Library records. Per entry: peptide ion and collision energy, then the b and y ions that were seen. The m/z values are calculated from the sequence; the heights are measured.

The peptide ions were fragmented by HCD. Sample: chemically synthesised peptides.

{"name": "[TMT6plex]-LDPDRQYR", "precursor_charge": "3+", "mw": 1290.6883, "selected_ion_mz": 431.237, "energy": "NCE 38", "ions": [[670.361, 3, "b4"], [477.764, 1, "b6^2"], [466.241, 7, "y3"], [458.281, 68, "b2"], [417.714, 100, "y6^2"], [413.735, 2, "b5^2"], [369.188, 6, "y5^2"], [343.254, 10, "b1"], [338.182, 4, "y2"], [311.675, 28, "y4^2"], [175.119, 11, "y1"]]}

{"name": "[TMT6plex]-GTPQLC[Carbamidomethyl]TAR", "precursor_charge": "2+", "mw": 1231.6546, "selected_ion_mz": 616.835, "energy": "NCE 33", "ions": [[1058.550, 17, "b8"], [987.513, 24, "b7"], [946.477, 10, "y8"], [886.465, 20, "b6"], [845.430, 75, "y7"], [748.377, 8, "y6"], [726.435, 47, "b5"], [620.318, 9, "y5"], [613.351, 69, "b4"], [388.239, 78, "b2"], [347.204, 9, "y3"], [287.192, 23, "b1"], [246.156, 15, "y2"], [175.119, 100, "y1"]]}

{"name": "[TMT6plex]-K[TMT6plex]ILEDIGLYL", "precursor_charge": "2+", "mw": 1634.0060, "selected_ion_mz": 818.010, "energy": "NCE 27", "ions": [[1340.855, 7, "b8"], [1227.771, 4, "b7"], [1170.750, 3, "b6"], [1057.666, 4, "b5"], [942.639, 2, "b4"], [813.596, 1, "b3"], [752.463, 64, "b9^2"], [670.931, 100, "b8^2"], [614.389, 40, "b7^2"], [587.428, 2, "b1"], [585.879, 18, "b6^2"], [578.355, 1, "y5"], [529.337, 30, "b5^2"], [295.165, 15, "y2"]]}

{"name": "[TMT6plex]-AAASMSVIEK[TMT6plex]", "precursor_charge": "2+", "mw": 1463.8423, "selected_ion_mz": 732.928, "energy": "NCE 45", "ions": [[1089.581, 2, "b9"], [1022.575, 3, "y7"], [960.539, 6, "b8"], [935.543, 3, "y6"], [847.455, 14, "b7"], [804.503, 8, "y5"], [748.386, 62, "b6"], [717.471, 4, "y4"], [661.354, 34, "b5"], [618.402, 27, "y3"], [530.314, 69, "b4"], [505.318, 35, "y2"], [443.282, 69, "b3"], [376.276, 79, "y1"], [372.244, 92, "b2"], [301.207, 100, "b1"]]}

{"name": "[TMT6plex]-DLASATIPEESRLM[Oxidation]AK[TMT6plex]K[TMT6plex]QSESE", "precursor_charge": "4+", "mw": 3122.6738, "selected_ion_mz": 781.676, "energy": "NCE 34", "ions": [[1256.657, 4, "b10"], [1112.088, 32, "y15^2"], [1063.562, 4, "y14^2"], [936.484, 7, "y6"], [934.519, 4, "y12^2"], [901.519, 21, "b7"], [812.953, 4, "y10^2"], [788.435, 100, "b6"], [750.399, 14, "b12^2"], [741.728, 32, "y15^3"], [687.387, 68, "b5"], [682.893, 11, "y8^2"], [666.363, 11, "y13^3"], [647.374, 7, "y7^2"], [623.349, 21, "y12^3"], [616.350, 46, "b4"], [529.318, 50, "b3"], [458.281, 29, "b2"], [345.197, 61, "b1"], [235.092, 4, "y2"], [148.060, 7, "y1"]]}

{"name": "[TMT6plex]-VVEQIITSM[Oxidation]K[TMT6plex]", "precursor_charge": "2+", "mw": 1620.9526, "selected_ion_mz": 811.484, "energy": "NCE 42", "ions": [[1012.624, 5, "b7"], [911.576, 13, "b6"], [824.475, 2, "y5"], [798.492, 32, "b5"], [711.391, 3, "y4"], [685.408, 73, "b4"], [610.343, 2, "y3"], [557.350, 53, "b3"], [523.311, 1, "y2"], [428.307, 44, "b2"], [376.276, 31, "y1"], [329.239, 100, "b1"]]}

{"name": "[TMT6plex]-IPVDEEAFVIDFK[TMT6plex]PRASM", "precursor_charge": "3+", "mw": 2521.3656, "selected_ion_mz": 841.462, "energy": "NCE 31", "ions": [[1457.773, 6, "b11"], [1392.787, 3, "y10"], [1293.719, 8, "y9"], [1229.661, 4, "b9"], [1180.635, 10, "y8"], [1130.593, 8, "b8"], [1090.567, 95, "y17^2"], [1065.608, 12, "y7"], [1042.040, 3, "y16^2"], [992.506, 5, "y15^2"], [983.525, 15, "b7"], [981.553, 13, "b13^2"], [934.993, 13, "y14^2"], [918.539, 5, "y6"], [912.488, 8, "b6"], [870.471, 7, "y13^2"], [805.950, 16, "y12^2"], [783.445, 7, "b5"], [770.431, 8, "y11^2"], [696.897, 5, "y10^2"], [654.402, 16, "b4"], [647.363, 9, "y9^2"], [561.281, 17, "y5"], [539.375, 5, "b3"], [533.307, 73, "y7^2"], [343.254, 100, "b1"]]}

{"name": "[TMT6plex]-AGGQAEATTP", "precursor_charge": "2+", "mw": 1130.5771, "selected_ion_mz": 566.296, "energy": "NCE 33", "ions": [[1016.521, 20, "b9"], [915.473, 36, "b8"], [814.426, 84, "b7"], [743.389, 100, "b6"], [614.346, 91, "b5"], [543.309, 76, "b4"], [415.250, 7, "b3"], [301.207, 5, "b1"], [217.118, 36, "y2"], [116.071, 74, "y1"]]}

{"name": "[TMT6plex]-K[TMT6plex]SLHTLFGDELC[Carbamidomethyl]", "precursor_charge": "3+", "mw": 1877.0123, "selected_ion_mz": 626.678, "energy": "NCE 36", "ions": [[924.603, 2, "b4"], [850.493, 4, "b11^2"], [793.951, 52, "b10^2"], [787.544, 3, "b3"], [729.429, 87, "b9^2"], [671.916, 8, "b8^2"], [643.405, 24, "b7^2"], [587.428, 2, "b1"], [569.871, 40, "b6^2"], [513.329, 32, "b5^2"], [462.805, 24, "b4^2"], [394.276, 3, "b3^2"], [292.133, 16, "y2"], [179.048, 100, "y1"]]}

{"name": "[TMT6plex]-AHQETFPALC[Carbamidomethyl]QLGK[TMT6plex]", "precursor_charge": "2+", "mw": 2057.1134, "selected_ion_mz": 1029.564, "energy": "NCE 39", "ions": [[1620.862, 4, "y12"], [1492.803, 7, "y11"], [1363.760, 11, "y10"], [1262.713, 16, "y9"], [1224.657, 7, "b9"], [1115.644, 85, "y8"], [1111.573, 13, "b8"], [1040.536, 6, "b7"], [1018.592, 9, "y7"], [947.555, 19, "y6"], [943.484, 57, "b6"], [879.464, 5, "y13^2"], [834.471, 40, "y5"], [796.415, 54, "b5"], [695.367, 67, "b4"], [674.440, 26, "y4"], [566.325, 65, "b3"], [556.290, 6, "b8^2"], [546.381, 45, "y3"], [520.772, 4, "b7^2"], [438.266, 100, "b2"], [433.297, 99, "y2"], [376.276, 98, "y1"], [301.207, 92, "b1"]]}

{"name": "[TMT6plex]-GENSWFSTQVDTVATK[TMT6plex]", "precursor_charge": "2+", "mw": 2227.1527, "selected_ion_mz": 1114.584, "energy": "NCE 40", "ions": [[1278.710, 8, "y10"], [1266.595, 13, "b9"], [1138.537, 8, "b8"], [1037.489, 22, "b7"], [962.572, 11, "y7"], [950.457, 45, "b6"], [863.504, 18, "y6"], [803.389, 76, "b5"], [748.477, 44, "y5"], [647.429, 26, "y4"], [617.309, 100, "b4"], [548.361, 74, "y3"], [530.277, 65, "b3"], [477.323, 72, "y2"], [416.234, 57, "b2"], [376.276, 95, "y1"], [287.192, 23, "b1"]]}

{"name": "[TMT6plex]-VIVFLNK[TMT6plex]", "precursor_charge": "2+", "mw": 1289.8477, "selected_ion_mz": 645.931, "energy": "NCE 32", "ions": [[962.624, 83, "y6"], [915.586, 11, "b6"], [849.540, 68, "y5"], [801.544, 26, "b5"], [750.471, 76, "y4"], [688.460, 40, "b4"], [603.403, 41, "y3"], [541.391, 67, "b3"], [490.319, 42, "y2"], [442.323, 77, "b2"], [376.276, 26, "y1"], [329.239, 100, "b1"]]}

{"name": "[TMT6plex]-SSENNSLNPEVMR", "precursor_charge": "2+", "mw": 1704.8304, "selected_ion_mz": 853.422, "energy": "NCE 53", "ions": [[1075.522, 2, "b8"], [961.479, 2, "b7"], [848.395, 12, "b6"], [761.363, 23, "b5"], [745.366, 2, "y6"], [647.320, 38, "b4"], [631.323, 8, "y5"], [533.277, 37, "b3"], [405.228, 22, "y3"], [404.234, 37, "b2"], [317.202, 55, "b1"], [306.159, 16, "y2"], [175.119, 100, "y1"]]}